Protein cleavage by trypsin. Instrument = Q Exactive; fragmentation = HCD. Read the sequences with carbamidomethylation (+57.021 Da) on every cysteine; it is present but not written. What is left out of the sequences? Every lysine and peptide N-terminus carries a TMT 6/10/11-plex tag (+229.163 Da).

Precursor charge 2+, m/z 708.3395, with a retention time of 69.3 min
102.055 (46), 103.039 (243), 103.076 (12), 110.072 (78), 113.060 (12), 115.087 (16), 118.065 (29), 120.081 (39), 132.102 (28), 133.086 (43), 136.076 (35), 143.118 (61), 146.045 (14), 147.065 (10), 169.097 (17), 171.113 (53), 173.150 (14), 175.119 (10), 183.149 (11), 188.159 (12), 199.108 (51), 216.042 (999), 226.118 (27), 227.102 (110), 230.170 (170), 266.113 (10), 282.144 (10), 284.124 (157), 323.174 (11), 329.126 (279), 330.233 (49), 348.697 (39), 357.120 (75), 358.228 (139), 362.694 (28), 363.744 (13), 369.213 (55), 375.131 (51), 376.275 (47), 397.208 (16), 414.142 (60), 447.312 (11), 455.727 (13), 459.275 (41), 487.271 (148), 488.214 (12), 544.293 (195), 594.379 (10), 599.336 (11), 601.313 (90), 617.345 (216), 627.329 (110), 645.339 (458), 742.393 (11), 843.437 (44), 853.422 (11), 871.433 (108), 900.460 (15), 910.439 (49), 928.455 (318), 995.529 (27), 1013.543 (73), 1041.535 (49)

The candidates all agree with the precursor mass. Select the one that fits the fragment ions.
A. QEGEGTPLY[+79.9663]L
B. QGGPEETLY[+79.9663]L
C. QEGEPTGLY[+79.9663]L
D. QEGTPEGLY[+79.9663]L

QEGTPEGLY[+79.9663]L (D). b and y ions matched: 8 for A, 6 for B, 9 for C and 11 for D.

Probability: 0.99
Explained peaks: imm Y(ph) (216.042), b4 (645.339), b7 (928.455), a4 (617.345), b3 (544.293), whole tag (230.170), int. PEG (284.124), b2 (487.271), b1 (358.228), b4-H2O (627.329), b6 (871.433), y2-H2O (357.120), a8 (1013.543), int. GLY[+79.9663] (414.142), y2 (375.131), b7-H2O (910.439), a1 (330.233), b8 (1041.535), imm E (102.055), a6 (843.437), a2 (459.275), imm Y (136.076), y1 (132.102), int. PEGL (397.208), a7 (900.460), y3 (488.214), b6-H2O (853.422), b5 (742.393), int. PEG-H2O (266.113)